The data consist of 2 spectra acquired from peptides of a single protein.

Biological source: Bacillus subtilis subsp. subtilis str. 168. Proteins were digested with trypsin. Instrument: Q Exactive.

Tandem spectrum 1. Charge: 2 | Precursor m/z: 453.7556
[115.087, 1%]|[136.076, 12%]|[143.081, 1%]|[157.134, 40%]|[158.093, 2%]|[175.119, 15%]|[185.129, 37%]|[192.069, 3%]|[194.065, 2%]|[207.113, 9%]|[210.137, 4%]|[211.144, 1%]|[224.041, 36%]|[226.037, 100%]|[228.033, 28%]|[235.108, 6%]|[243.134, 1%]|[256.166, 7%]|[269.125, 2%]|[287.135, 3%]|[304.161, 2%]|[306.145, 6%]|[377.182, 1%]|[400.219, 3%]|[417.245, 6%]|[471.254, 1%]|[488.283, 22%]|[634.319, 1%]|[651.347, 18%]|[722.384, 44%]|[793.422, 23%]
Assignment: LAAYALER
Est. probability: 0.99
Annotation:
AA-28 internal	115.087
immonium Y	136.076
AA internal	143.081
a2	157.134
y1-17	158.093
y1	175.119
b2	185.129
AY-28 internal	207.113
AY internal	235.108
LE internal	243.134
b3	256.166
y2-17	287.135
y2	304.161
AAY internal	306.145
AAYA internal	377.182
y3-17	400.219
y3	417.245
y4-17	471.254
y4	488.283
y5-17	634.319
y5	651.347
y6	722.384
y7	793.422

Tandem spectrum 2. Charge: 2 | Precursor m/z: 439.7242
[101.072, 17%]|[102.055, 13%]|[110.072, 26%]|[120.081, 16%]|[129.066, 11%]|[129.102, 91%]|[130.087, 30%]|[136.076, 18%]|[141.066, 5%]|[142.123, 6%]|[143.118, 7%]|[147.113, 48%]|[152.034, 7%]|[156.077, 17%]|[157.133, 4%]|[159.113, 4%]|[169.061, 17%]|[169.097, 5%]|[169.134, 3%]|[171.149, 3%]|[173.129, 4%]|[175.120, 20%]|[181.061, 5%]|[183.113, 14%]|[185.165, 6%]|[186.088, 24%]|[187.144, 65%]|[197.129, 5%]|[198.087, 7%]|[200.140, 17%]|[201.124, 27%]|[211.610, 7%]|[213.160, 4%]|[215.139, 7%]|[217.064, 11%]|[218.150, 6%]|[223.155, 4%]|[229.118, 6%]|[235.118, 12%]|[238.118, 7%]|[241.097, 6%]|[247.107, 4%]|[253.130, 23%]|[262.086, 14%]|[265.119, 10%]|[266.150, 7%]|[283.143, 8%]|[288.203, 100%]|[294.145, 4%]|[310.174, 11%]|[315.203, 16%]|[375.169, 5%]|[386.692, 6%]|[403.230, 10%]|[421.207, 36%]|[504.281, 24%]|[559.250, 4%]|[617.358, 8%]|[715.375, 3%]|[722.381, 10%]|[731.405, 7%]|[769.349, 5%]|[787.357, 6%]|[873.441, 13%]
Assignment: M[Oxidation]NITDIR
Est. probability: 0.99
Annotation:
y1	175.120
b2-64	198.087
b2	262.086
y2	288.203
b3	375.169
y3	403.230
y4	504.281
y5	617.358
y6	731.405

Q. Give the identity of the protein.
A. Cysteine desulfurase SufS (sufS, O32164).

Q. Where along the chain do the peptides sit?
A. MNITDIR (1-7), LAAYALER (306-313).

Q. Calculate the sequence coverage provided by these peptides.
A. The sequence coverage is 15 of 406 residues, equal to 4%.